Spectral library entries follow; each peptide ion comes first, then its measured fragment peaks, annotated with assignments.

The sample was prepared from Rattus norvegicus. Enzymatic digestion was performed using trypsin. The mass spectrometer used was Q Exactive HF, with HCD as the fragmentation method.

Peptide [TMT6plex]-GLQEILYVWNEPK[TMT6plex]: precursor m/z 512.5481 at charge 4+
    101.072 -> 73 = imm Q
    102.055 -> 327 = imm E
    110.072 -> 263
    120.081 -> 403
    136.076 -> 382 = imm Y
    153.433 -> 88
    159.091 -> 351 = imm W
    165.677 -> 74
    169.342 -> 63
    175.119 -> 193
    187.959 -> 83
    197.128 -> 81
    217.201 -> 332
    217.228 -> 501
    230.171 -> 243 = cleaved tag
    235.145 -> 76
    237.168 -> 239 = y2++
    277.157 -> 104 = internal LY
    300.401 -> 73
    301.130 -> 111 = internal WN
    304.307 -> 139
    376.276 -> 407 = y1
    399.198 -> 85
    399.558 -> 83
    400.277 -> 293 = b2
    409.970 -> 74
    473.329 -> 999 = y2
    489.363 -> 93
    506.271 -> 85
    516.276 -> 115
    528.338 -> 186 = b3
    602.365 -> 95 = y3
    629.373 -> 85
    632.863 -> 102
    657.378 -> 657 = b4
    717.416 -> 76
    770.465 -> 253 = b5
    883.540 -> 180 = b6
    902.480 -> 118 = y5
    972.186 -> 84
    1046.604 -> 101 = b7
    1215.161 -> 78
    1655.047 -> 97
Conf.: 99%

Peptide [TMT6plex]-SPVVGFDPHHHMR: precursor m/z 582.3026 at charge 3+
    102.056 -> 16
    110.072 -> 85 = imm H
    113.631 -> 13
    120.081 -> 28 = imm F
    122.343 -> 14
    124.136 -> 12
    151.760 -> 12
    158.093 -> 15 = y1-NH3
    175.120 -> 149 = y1
    216.642 -> 176
    216.668 -> 34
    225.972 -> 13
    230.170 -> 83 = cleaved tag
    235.119 -> 57
    248.181 -> 46
    275.124 -> 13
    288.202 -> 18
    294.418 -> 16
    304.299 -> 46
    316.285 -> 14
    317.203 -> 19 = b1
    359.173 -> 26 = y5++
    364.163 -> 18
    372.212 -> 28
    407.696 -> 62 = y6++
    443.218 -> 24 = y3
    446.246 -> 53
    495.281 -> 16
    512.294 -> 29
    513.326 -> 39 = b3
    520.802 -> 48
    527.068 -> 15
    529.302 -> 40
    529.806 -> 999
    551.242 -> 21
    555.350 -> 85
    580.277 -> 77 = y4
    584.068 -> 31
    596.339 -> 38
    658.317 -> 18
    669.418 -> 24 = b5
    717.332 -> 20 = y5
    771.408 -> 33
    814.388 -> 30 = y6
    885.498 -> 15
    901.482 -> 32
    904.481 -> 31
    931.508 -> 72 = b7
    1204.401 -> 16
Conf.: 99%

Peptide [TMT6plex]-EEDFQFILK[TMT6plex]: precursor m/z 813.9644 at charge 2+
    110.072 -> 160
    120.081 -> 294 = imm F
    136.076 -> 176
    159.092 -> 109
    169.097 -> 114
    175.119 -> 160
    175.157 -> 66
    176.160 -> 89
    183.149 -> 125
    211.145 -> 68
    230.171 -> 958 = cleaved tag
    248.182 -> 147
    273.213 -> 66
    297.145 -> 195
    298.143 -> 99
    304.294 -> 64
    315.156 -> 225
    331.218 -> 115 = a1
    343.256 -> 61
    359.212 -> 240 = b1
    376.276 -> 999 = y1
    473.332 -> 125
    478.222 -> 85
    488.255 -> 185 = b2
    489.360 -> 447 = y2
    506.272 -> 71
    535.244 -> 68
    602.446 -> 230 = y3
    603.284 -> 717 = b3
    658.880 -> 64
    659.381 -> 209
    669.452 -> 176
    673.392 -> 69
    677.385 -> 70
    701.395 -> 115
    749.513 -> 198 = y4
    750.354 -> 180 = b4
    781.077 -> 67
    781.410 -> 159
    786.468 -> 84
    788.398 -> 100
    790.468 -> 60
    804.961 -> 130 = p-H2O++
    805.452 -> 273 = p-NH3++
    815.943 -> 379
    850.419 -> 64 = a5
    877.569 -> 82 = y5
    878.409 -> 275 = b5
    923.529 -> 69
    997.487 -> 70
    1024.646 -> 348 = y6
    1025.448 -> 256
    1025.664 -> 97
    1138.565 -> 258 = b7
    1140.645 -> 89
    1251.657 -> 160 = b8
    1268.708 -> 85 = y8
    1269.690 -> 67
    1330.657 -> 62
    1397.730 -> 90
    1452.773 -> 66
    1468.802 -> 153
    1469.797 -> 417
    1470.789 -> 440
Conf.: 99%

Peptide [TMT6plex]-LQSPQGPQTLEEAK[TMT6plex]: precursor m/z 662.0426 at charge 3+
    101.071 -> 79 = imm Q
    110.071 -> 136
    136.076 -> 232
    158.092 -> 124
    175.119 -> 999
    175.156 -> 90
    216.809 -> 106
    216.828 -> 141
    216.847 -> 108
    216.867 -> 84
    226.118 -> 114
    230.171 -> 544 = cleaved tag
    248.180 -> 81
    261.090 -> 221
    271.176 -> 139
    283.139 -> 79 = internal PQG
    304.290 -> 113
    309.156 -> 105
    317.203 -> 123
    343.255 -> 137 = b1
    374.175 -> 310
    376.276 -> 409 = y1
    384.260 -> 106
    401.288 -> 282
    433.298 -> 242
    446.244 -> 98
    447.314 -> 287 = y2
    460.259 -> 75 = y6++
    464.274 -> 92
    471.313 -> 117 = b2
    490.259 -> 99
    543.807 -> 90
    557.809 -> 192
    558.337 -> 238 = b3
    563.334 -> 83
    574.817 -> 82
    576.359 -> 252 = y3
    629.397 -> 727
    632.336 -> 169
    639.340 -> 114
    644.344 -> 98
    652.861 -> 75
    653.355 -> 245
    692.384 -> 232
    705.398 -> 372 = y4
    761.381 -> 113
    775.398 -> 165
    783.456 -> 256 = b5
    805.456 -> 95
    818.488 -> 92 = y5
    840.483 -> 250 = b6
    860.443 -> 83
    890.443 -> 95
    919.522 -> 120 = y6
    938.449 -> 86
    1007.512 -> 120
    1020.543 -> 125
    1094.541 -> 113
    1148.610 -> 77 = b9-H2O
    1149.603 -> 194 = b9-NH3
    1164.643 -> 90
    1165.603 -> 338
    1166.603 -> 407
    1169.596 -> 212
Conf.: 99%

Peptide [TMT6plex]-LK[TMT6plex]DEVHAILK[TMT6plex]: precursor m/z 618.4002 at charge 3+
    110.072 -> 572 = imm H
    120.081 -> 110
    136.076 -> 88
    175.119 -> 199
    198.076 -> 490
    230.171 -> 600 = cleaved tag
    240.098 -> 73
    248.180 -> 161
    270.180 -> 83
    272.172 -> 393
    284.177 -> 116
    297.145 -> 578
    339.167 -> 170
    343.256 -> 138 = b1
    368.183 -> 258
    376.276 -> 999 = y1
    377.209 -> 217
    405.775 -> 141 = y5++
    408.275 -> 336 = b3++
    411.720 -> 78
    420.725 -> 218
    447.240 -> 433
    456.244 -> 776
    472.795 -> 240 = b4++
    475.344 -> 372
    479.225 -> 88
    489.360 -> 388 = y2
    491.780 -> 354
    505.777 -> 747
    508.330 -> 99
    522.331 -> 227 = b5++
    546.381 -> 279
    555.310 -> 276
    567.347 -> 140
    576.863 -> 220
    587.377 -> 75
    590.859 -> 463 = b6++
    602.444 -> 365 = y3
    609.343 -> 76
    610.376 -> 145
    612.382 -> 116
    626.376 -> 284 = b7++
    633.415 -> 668
    638.383 -> 102
    646.357 -> 78
    673.486 -> 414 = y4
    682.918 -> 180 = b8++
    707.430 -> 612
    739.456 -> 80 = b9++
    746.501 -> 450
    753.413 -> 76
    810.546 -> 146 = y5
    815.535 -> 90 = b3
    845.570 -> 157
    848.039 -> 150
    848.538 -> 360
    867.461 -> 145
    944.584 -> 133 = b4
    1010.541 -> 91
    1043.654 -> 109 = b5
    1077.582 -> 147
    1078.591 -> 205
    1079.574 -> 184
    1081.569 -> 114
Conf.: 99%